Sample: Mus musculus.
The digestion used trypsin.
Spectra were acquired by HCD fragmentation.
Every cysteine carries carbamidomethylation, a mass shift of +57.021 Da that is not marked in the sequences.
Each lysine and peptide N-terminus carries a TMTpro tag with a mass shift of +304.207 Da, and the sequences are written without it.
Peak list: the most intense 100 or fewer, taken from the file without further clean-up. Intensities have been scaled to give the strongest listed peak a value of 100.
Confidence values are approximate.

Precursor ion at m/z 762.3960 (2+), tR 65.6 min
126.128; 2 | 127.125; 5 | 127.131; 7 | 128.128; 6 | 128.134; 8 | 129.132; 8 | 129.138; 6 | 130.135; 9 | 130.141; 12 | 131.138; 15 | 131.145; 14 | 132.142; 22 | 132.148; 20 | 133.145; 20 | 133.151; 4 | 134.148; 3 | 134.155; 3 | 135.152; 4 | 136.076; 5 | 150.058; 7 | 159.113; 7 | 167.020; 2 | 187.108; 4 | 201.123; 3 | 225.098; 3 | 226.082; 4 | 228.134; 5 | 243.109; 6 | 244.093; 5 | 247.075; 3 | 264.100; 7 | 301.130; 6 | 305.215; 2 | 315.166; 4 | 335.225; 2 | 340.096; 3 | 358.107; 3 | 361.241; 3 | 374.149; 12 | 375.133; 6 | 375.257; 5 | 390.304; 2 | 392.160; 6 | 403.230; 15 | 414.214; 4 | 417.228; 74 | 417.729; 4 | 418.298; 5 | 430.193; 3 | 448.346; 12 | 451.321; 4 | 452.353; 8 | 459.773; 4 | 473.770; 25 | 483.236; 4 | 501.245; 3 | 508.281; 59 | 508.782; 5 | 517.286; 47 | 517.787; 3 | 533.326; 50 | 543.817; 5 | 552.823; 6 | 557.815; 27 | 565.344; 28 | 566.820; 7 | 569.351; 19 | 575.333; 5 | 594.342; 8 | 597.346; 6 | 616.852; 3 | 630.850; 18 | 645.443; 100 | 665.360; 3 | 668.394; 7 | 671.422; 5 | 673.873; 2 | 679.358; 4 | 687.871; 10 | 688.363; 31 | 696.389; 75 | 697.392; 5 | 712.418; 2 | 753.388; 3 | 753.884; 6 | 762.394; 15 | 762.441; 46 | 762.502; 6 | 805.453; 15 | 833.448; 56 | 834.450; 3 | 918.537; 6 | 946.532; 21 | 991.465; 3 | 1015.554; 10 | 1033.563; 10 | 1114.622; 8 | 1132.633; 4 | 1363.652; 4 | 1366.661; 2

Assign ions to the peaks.
696.389 b3, 508.281 b6-H2O++, 833.448 b4, 533.326 b2, 517.286 b6++, 557.815 b7-H2O++, 473.770 b5++, 132.142 tag reporter, 946.532 b5, 133.145 tag reporter, 132.148 tag reporter, 630.850 b8++, 762.394 p++, 131.138 tag reporter, 805.453 a4, 131.145 tag reporter, 130.141 tag reporter, 374.149 y3-H2O, 1033.563 b6, 1015.554 b6-H2O, 687.871 b9++, 130.135 tag reporter, 129.132 tag reporter, 128.134 tag reporter, 1114.622 b7-H2O, 127.131 tag reporter, 150.058 y1, 566.820 b7++, 668.394 a3, 159.113 SV-CO internal, 264.100 y2, 301.130 YH internal, 128.128 tag reporter, 392.160 y3, 918.537 a5, 753.884 p-NH3++, 243.109 QN internal, 129.138 tag reporter, 375.133 y3-NH3, 508.782 b6-H2O++ iso1, 127.125 tag reporter, 418.298 b1, 697.392 b3 iso1, 136.076 immonium Y, 228.134 VQ internal, 315.166 SVQ internal, 135.152 tag reporter, 1132.633 b7, 187.108 SV internal, 679.358 b9-NH3++, 414.214 YHI internal, 133.151 tag reporter, 134.148 tag reporter, 517.787 b6++ iso1, 753.388 p-H2O++, 991.465 y8, 247.075 y2-NH3, 134.155 tag reporter, 834.450 b4 iso1, 501.245 YHIS internal, 201.123 IS internal, 390.304 a1, 126.128 tag reporter, 305.215 intact tag

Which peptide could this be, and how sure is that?
LDYHISVQNM [secure, 99%]

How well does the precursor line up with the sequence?
Referenced to the computed m/z of 762.3960, the error is 0.0 ppm.